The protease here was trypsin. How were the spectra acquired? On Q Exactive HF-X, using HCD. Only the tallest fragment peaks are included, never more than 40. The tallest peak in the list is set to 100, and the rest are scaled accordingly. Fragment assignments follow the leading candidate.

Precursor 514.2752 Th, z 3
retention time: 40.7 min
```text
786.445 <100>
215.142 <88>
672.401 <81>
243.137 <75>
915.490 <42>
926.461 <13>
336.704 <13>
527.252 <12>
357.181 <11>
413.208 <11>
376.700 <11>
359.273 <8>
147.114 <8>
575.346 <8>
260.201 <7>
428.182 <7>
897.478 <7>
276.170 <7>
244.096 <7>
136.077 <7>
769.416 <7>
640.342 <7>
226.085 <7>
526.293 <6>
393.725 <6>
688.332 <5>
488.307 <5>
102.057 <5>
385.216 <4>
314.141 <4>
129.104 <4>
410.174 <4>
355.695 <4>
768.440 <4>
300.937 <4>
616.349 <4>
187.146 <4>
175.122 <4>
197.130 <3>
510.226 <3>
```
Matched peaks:
y2: 276.170
immonium Y: 136.077
y1: 175.122
First choice: QHNIPGLYQVDTR
Reliability: tentative
Competing matches: LVNQGMILGSNHEK with an M+1 precursor (doubtful)
Measured neutral mass: 1539.804 Da